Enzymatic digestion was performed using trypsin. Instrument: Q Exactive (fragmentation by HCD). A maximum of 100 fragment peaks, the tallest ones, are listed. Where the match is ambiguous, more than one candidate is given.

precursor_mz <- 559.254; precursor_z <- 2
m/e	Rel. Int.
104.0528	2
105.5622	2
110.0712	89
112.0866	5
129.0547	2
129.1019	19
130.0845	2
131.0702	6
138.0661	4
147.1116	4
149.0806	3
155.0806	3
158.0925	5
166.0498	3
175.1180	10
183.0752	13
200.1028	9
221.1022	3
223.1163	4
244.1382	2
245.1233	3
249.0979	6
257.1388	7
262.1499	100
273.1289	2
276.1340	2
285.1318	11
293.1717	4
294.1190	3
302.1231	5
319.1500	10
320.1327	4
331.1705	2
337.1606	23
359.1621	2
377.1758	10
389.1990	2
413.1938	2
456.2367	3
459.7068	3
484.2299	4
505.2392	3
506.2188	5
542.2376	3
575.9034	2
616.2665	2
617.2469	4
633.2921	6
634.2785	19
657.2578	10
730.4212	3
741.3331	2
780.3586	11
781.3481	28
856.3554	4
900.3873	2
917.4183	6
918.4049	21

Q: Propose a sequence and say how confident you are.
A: AQHFQEN(deam)SR (confidence 0.99)

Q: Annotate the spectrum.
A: 110.07 is H immonium; 112.09 is R-NH3 immonium; 158.09 is y1-NH3; 175.12 is y1; 183.08 is b2-NH3; 200.10 is b2; 244.14 is y2-H2O; 245.12 is y2-NH3; 257.14 is int(HF-CO); 262.15 is y2; 276.13 is int(FQ); 285.13 is int(HF); 319.15 is b3-H2O; 320.13 is b3-NH3; 337.16 is b3; 359.16 is y3-H2O; 377.18 is y3; 413.19 is int(QHF); 456.24 is a4; 459.71 is y7²⁺; 484.23 is b4; 506.22 is y4; 542.24 is int(HFQE); 616.27 is y5-H2O; 617.25 is y5-NH3; 634.28 is y5; 741.33 is b6; 781.35 is y6; 856.36 is b7; 900.39 is y7-H2O; 918.40 is y7

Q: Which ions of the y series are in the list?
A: y1, y2, y3, y4, y5, y6 and y7.

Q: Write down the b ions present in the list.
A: b2, b3, b4, b6 and b7.

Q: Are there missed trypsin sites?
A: Zero.